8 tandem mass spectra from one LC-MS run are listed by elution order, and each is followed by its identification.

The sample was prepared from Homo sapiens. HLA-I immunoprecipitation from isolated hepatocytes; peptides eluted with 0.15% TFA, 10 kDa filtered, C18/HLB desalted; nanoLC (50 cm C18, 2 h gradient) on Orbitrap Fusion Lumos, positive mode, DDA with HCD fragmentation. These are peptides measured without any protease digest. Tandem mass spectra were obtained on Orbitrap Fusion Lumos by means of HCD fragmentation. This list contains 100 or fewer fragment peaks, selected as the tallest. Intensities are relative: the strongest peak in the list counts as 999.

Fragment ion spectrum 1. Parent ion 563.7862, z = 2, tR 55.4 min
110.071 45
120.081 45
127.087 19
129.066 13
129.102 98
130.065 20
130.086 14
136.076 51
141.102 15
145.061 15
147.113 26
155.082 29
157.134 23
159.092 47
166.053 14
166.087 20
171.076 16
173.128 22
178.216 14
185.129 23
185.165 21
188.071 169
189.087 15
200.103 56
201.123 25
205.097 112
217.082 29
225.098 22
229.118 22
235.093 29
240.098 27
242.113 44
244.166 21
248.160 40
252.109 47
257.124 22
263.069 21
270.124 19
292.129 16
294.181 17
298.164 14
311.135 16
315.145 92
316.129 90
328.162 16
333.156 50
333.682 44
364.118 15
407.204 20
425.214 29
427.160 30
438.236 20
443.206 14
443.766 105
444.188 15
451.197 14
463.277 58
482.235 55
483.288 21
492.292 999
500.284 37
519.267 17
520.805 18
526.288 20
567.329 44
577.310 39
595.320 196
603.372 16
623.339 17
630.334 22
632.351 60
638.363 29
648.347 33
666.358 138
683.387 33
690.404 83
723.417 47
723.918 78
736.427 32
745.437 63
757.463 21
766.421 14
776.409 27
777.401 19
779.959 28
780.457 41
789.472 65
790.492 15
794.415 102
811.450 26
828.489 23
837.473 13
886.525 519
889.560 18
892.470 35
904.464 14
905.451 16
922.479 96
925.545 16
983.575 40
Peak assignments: y1 205.097 | y2 333.156 | b2 225.098 | b4 425.214 | b5 482.235 | b6 595.320 | b6^2 298.164 | b7 666.358 | b7^2 333.682 | b8 794.415 | b9 922.479 | y2-H2O 315.145 | y2-NH3 316.129 | y3-H2O 443.206 | y3-NH3 444.188 | b4-H2O 407.204 | b6-H2O 577.310 | b7-H2O 648.347 | b8-H2O 776.409 | b9-H2O 904.464 | b9-NH3 905.451 | a6 567.329 | a7 638.363 | a8 766.421 | internal-AQQ 328.162 | imm. H 110.071 | imm. W 159.092
Proposed peptide: HSTVGLAQQW
ID confidence: 99%
Other candidates: nothing close
Monoisotopic mass: 1125.5567 Da
Matched intensity: 27%
Backbone bonds with an ion: 7 of 9

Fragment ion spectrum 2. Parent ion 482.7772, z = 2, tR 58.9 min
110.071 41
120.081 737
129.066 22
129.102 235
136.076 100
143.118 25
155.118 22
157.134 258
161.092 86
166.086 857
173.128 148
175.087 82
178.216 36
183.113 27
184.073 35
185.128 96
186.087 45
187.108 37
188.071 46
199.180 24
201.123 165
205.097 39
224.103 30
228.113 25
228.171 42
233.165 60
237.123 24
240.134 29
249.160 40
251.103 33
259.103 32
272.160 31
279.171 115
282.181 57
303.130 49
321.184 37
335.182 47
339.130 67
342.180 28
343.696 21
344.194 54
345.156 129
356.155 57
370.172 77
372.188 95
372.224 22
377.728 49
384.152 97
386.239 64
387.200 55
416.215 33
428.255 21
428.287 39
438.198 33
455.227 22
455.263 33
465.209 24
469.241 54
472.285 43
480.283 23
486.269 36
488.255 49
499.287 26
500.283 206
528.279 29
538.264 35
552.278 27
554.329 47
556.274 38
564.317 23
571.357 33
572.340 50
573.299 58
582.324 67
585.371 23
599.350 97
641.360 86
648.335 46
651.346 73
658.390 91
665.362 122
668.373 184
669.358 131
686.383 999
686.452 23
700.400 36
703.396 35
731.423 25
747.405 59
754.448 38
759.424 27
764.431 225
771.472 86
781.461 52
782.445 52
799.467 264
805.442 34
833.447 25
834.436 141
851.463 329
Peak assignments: y1 166.086 | y2 279.171 | y6 665.362 | y7 764.431 | y8 851.463 | b2 201.123 | b4 428.287 | b6 572.340 | b7 686.383 | b7^2 343.696 | b8 799.467 | y6-NH3 648.335 | y7-NH3 747.405 | y8-H2O 833.447 | y8-NH3 834.436 | b2-H2O 183.113 | b3-H2O 282.181 | b6-H2O 554.329 | b7-H2O 668.373 | b7-NH3 669.358 | b7-NH3^2 335.182 | b8-H2O 781.461 | b8-NH3 782.445 | a2 173.128 | a7 658.390 | a8 771.472 | internal-SV 187.108 | internal-VK 228.171 | internal-GSN 259.103 | internal-GSNL 372.188 | internal-SVKG 372.224 | internal-KGSN 387.200 | imm. F 120.081
Proposed peptide: ISVKGSNLF
ID confidence: 99%
Other candidates: nothing close
Monoisotopic mass: 963.5389 Da
Matched intensity: 60%
Backbone bonds with an ion: 7 of 8

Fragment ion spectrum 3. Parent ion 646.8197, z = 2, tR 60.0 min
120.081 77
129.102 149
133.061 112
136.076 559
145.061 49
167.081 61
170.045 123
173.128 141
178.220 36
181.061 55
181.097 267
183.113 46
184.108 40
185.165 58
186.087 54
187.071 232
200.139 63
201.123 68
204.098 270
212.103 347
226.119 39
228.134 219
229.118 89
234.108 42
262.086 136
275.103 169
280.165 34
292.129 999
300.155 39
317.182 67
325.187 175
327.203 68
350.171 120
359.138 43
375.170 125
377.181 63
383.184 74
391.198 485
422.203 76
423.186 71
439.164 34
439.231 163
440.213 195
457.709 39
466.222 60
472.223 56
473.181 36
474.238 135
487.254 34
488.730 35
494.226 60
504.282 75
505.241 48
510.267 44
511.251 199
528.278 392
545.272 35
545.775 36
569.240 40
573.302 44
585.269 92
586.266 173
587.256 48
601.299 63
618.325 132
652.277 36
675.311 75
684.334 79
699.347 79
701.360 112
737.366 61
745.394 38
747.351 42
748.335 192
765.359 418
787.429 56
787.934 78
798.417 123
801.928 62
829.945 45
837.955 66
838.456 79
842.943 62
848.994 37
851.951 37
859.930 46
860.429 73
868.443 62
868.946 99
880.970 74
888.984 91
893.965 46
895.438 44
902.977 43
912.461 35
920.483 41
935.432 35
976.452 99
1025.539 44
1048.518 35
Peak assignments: y2 204.098 | y3 317.182 | y5 528.278 | y6 675.311 | b2 292.129 | b3 391.198 | b4 504.282 | b5 618.325 | b6 765.359 | b8 976.452 | y2-H2O 186.087 | y2-NH3 187.071 | y3-NH3 300.155 | y5-NH3 511.251 | b2-NH3 275.103 | b4-NH3 487.254 | b5-NH3 601.299 | b6-CH4SO 701.360 | b6-H2O 747.351 | b6-NH3 748.335 | b7-CH4SO 798.417 | b8-CH4SO 912.461 | b9-CH4SO 1025.539 | a6 737.366 | internal-PN-CO 184.108 | internal-QV-CO 200.139 | internal-PN 212.103 | internal-QV 228.134 | internal-NM(+15.99) 262.086 | internal-PNL 325.187 | internal-VLN 327.203 | internal-NM(+15.99)P 359.138 | internal-LNM(+15.99) 375.170 | internal-PNLN 439.231 | internal-LNM(+15.99)P 472.223 | internal-NM(+15.99)PN 473.181 | internal-VLNM(+15.99) 474.238 | imm. Y 136.076
Proposed peptide: YQVLNM(+15.99)PNLNA
ID confidence: 99%
Other candidates: nothing close
Monoisotopic mass: 1291.6231 Da
Matched intensity: 61%
Backbone bonds with an ion: 7 of 10

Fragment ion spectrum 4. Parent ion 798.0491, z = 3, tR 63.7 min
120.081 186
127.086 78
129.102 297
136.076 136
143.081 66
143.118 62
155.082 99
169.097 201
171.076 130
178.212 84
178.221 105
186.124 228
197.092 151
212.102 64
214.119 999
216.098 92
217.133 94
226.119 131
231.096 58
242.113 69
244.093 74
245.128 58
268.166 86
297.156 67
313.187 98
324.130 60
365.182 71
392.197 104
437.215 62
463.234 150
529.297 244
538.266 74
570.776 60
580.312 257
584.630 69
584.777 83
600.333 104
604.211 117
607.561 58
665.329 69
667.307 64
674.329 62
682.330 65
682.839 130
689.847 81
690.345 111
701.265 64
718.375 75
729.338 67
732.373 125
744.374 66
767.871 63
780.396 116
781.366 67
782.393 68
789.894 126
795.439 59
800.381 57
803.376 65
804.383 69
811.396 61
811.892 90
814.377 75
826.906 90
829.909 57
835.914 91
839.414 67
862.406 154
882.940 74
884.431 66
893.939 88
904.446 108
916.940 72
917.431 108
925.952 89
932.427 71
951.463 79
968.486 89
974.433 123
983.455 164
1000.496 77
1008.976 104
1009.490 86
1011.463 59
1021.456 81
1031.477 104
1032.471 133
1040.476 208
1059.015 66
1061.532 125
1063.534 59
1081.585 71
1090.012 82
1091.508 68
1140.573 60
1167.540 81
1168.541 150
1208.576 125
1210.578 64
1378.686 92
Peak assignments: y5 580.312 | y7 795.439 | y9 1061.532 | y10 1208.576 | y12 1378.686 | y12^2 689.847 | y14^2 811.396 | y17^2 983.455 | y18^2 1040.476 | y19^2 1090.012 | b2 214.119 | b3 313.187 | y16-H2O^2 916.940 | y16-NH3^2 917.431 | y18-H2O^2 1031.477 | b2-NH3 197.092 | b11-NH3 1167.540 | a2 186.124 | internal-PFF 392.197 | internal-PFFA 463.234 | imm. F 120.081 | y12^2+i 690.345 | y14^2+i 811.892
Proposed peptide: VNVNDQTNEGIM(+15.99)HESKPFFAV
ID confidence: 99%
Other candidates: nothing close
Monoisotopic mass: 2391.1165 Da
Matched intensity: 35%
Backbone bonds with an ion: 9 of 20

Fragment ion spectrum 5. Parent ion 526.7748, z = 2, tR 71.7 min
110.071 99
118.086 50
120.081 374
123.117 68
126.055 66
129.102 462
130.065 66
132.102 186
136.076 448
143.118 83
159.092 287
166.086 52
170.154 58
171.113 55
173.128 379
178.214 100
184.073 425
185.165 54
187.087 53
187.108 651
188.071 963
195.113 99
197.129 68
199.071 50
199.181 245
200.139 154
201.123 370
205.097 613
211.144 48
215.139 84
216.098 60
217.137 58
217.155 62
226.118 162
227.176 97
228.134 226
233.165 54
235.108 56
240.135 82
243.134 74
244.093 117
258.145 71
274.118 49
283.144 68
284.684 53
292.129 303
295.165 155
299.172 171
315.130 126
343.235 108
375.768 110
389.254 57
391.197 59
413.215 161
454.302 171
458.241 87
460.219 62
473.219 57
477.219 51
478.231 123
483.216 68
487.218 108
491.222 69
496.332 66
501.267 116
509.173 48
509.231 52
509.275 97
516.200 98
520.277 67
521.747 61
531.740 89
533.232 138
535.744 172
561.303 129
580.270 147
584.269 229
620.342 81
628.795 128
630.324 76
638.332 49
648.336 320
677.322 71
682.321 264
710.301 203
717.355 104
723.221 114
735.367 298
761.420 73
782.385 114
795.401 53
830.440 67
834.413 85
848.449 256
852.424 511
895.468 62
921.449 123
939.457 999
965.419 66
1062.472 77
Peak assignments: y1 205.097 | y2 292.129 | y5 682.321 | y6 795.401 | y7 852.424 | y8 939.457 | b2 201.123 | b3 258.145 | b7 761.420 | b8 848.449 | y1-H2O 187.087 | y2-H2O 274.118 | y7-H2O 834.413 | y8-H2O 921.449 | b3-H2O 240.135 | b8-H2O 830.440 | a2 173.128 | internal-KDF 391.197 | internal-KDFS 478.231 | imm. F 120.081 | imm. W 159.092
Proposed peptide: ISGIKDFSW
ID confidence: 99%
Other candidates: nothing close
Monoisotopic mass: 1051.5338 Da
Matched intensity: 33%
Backbone bonds with an ion: 6 of 8

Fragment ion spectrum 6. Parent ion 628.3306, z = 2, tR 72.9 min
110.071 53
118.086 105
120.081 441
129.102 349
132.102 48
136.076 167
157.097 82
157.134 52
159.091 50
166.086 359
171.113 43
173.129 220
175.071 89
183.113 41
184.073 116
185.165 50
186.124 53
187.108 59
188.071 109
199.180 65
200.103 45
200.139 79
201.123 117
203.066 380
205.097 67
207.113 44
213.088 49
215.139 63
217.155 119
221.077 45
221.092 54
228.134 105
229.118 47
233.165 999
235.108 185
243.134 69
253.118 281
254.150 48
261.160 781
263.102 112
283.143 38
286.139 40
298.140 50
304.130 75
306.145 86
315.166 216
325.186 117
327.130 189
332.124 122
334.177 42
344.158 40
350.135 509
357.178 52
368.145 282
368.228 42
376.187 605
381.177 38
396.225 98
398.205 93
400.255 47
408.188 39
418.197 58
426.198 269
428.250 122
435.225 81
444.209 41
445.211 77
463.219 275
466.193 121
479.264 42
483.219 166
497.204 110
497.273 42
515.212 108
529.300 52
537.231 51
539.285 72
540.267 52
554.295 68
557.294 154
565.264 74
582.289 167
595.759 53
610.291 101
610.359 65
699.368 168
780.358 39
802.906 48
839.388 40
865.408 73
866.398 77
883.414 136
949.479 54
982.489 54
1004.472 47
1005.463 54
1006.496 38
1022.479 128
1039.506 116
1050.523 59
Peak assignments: y1 118.086 | y2 217.155 | y7 699.368 | b2 201.123 | b3 315.166 | b4 428.250 | b5 557.294 | b8 883.414 | b9 982.489 | b10 1039.506 | b2-H2O 183.113 | b3-NH3 298.140 | b5-H2O 539.285 | b5-NH3 540.267 | b8-H2O 865.408 | b10-NH3 1022.479 | a2 173.129 | a4 400.255 | a5 529.300
Proposed peptide: SLNLEPDNVGVV
ID confidence: 99%
Other candidates: nothing close
Monoisotopic mass: 1254.6456 Da
Matched intensity: 16%
Backbone bonds with an ion: 8 of 11

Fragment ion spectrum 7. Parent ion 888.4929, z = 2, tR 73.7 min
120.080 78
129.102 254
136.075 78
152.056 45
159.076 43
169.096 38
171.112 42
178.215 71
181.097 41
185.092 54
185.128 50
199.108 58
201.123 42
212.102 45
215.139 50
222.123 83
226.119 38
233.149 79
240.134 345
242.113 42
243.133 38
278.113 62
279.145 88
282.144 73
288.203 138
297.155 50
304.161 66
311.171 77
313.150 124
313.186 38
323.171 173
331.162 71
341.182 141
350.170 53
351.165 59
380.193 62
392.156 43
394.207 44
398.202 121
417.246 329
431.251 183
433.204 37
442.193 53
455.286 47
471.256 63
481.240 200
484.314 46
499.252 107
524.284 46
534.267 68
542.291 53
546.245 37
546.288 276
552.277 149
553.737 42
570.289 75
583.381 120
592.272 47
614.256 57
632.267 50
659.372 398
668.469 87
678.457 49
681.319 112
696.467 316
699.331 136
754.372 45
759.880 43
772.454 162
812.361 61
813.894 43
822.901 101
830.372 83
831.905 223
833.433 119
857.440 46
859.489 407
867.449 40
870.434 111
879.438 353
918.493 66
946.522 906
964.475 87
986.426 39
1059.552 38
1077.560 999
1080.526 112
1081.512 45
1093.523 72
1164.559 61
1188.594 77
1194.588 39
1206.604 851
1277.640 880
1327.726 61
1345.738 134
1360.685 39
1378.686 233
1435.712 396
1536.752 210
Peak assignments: y2 233.149 | y4 431.251 | y10 1080.526 | b4 484.314 | b5 583.381 | b6 696.467 | b12 1345.738 | y2-H2O 215.139 | b6-H2O 678.457 | b12-H2O 1327.726 | a6 668.469 | imm. Y 136.075
Proposed peptide: KLLEVIPSQYSSPTTI
ID confidence: 90%
Other candidates: nothing close
Monoisotopic mass: 1774.9717 Da
Matched intensity: 10%
Backbone bonds with an ion: 5 of 15

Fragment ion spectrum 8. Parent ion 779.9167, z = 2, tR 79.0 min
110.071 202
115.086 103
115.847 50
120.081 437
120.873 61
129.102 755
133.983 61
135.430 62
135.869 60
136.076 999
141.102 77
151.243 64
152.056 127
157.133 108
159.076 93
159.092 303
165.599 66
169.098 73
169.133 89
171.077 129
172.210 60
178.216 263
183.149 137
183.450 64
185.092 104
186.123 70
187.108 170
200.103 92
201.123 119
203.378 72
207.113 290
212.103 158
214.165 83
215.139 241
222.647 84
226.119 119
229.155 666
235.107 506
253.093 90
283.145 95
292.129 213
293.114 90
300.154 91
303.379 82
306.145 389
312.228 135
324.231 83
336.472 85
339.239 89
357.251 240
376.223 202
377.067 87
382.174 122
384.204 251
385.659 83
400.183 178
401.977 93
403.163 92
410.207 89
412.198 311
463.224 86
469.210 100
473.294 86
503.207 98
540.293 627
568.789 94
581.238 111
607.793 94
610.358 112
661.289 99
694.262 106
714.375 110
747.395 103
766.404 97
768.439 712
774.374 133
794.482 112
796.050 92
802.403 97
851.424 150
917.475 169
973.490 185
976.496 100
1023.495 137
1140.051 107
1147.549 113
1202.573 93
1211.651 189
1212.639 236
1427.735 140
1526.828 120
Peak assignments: y2 229.155 | y3 357.251 | y7 768.439 | y11 1211.651 | b2 235.107 | b4 463.224 | b11 1202.573 | b13 1427.735 | b13^2 714.375 | y3-H2O 339.239 | y10-NH3^2 540.293 | b6-NH3 661.289 | b7-NH3 774.374 | a2 207.113 | internal-PAG 226.119 | internal-ALD 300.154 | internal-PAGW 412.198 | imm. Y 136.076 | imm. W 159.092
Proposed peptide: YALDNTLPAGWKPL
ID confidence: 99%
Other candidates: nothing close
Monoisotopic mass: 1557.8191 Da
Matched intensity: 38%
Backbone bonds with an ion: 7 of 13